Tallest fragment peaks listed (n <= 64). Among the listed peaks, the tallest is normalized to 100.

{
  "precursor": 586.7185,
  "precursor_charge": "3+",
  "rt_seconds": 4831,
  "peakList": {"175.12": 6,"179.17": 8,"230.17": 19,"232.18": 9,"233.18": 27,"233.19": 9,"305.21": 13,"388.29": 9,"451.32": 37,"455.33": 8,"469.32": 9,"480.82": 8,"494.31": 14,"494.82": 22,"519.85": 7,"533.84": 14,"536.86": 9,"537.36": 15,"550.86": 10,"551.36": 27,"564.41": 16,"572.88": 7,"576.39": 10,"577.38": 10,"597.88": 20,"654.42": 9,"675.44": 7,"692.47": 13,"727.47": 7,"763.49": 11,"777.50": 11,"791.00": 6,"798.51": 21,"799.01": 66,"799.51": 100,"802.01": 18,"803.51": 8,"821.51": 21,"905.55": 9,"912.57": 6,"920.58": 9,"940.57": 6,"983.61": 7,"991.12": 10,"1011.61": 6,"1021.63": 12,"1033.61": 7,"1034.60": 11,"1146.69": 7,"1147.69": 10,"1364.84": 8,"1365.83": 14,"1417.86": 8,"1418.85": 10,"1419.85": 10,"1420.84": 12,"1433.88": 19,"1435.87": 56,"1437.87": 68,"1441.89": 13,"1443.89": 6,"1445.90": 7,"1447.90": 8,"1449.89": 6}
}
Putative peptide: [TMTpro]-K[TMTpro]TVEQLK[TMTpro]
Confidence: confident, 98%
Alternatives: -
Calculated monoisotopic mass: 1757.1233 Da
Explained intensity: 19%
Backbone bonds with an ion: 6 of 6
Organism: Mus musculus
Annotated peaks: 451.32 = y1, 821.51 = y4, 597.88 = b5++, 564.41 = y2, 533.84 = b4++, 305.21 = intact tag, 692.47 = y3, 1021.63 = y6, 654.42 = b6++, 920.58 = y5, 469.32 = b3++, 803.51 = y4-H2O, 675.44 = y3-NH3

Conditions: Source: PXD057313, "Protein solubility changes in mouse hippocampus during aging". Derived from Mus musculus. Sample conditions: run type: fraction series; material: hippocampus; fraction: 12. The digestion used trypsin. Fragment spectra were generated by HCD and measured on Orbitrap Exploris 480.